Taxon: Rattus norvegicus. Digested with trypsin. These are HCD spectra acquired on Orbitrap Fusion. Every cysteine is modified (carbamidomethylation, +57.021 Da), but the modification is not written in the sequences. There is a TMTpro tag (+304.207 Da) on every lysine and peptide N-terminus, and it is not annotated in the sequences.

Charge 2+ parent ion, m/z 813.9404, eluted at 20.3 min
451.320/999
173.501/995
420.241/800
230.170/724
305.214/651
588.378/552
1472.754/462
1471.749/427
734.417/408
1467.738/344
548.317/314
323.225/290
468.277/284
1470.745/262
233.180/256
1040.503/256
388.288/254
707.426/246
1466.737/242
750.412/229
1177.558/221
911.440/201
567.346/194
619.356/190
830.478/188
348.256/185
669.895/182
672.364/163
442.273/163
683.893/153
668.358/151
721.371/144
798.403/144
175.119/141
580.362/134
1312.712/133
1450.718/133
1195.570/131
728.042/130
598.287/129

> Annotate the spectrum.
451.320 [y1 +K] | 588.378 [y2 +H] | 830.478 [y4 +NQ] | 420.241 [b1 +D] | 668.358 [b3 +FT] | 911.440 [b5 +EN] | 305.214 [intact tag]

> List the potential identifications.
DFTENQHK
Match confidence: high

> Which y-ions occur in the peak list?
y1, y2 and y4.

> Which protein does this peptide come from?
Ubiquitin carboxyl-terminal hydrolase 8 (Usp8, D3ZN39), residues 507 to 514.

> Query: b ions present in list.
b1, b3 and b5.

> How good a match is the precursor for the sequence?
m/z (calc) = 813.9402; error = +0.2 ppm.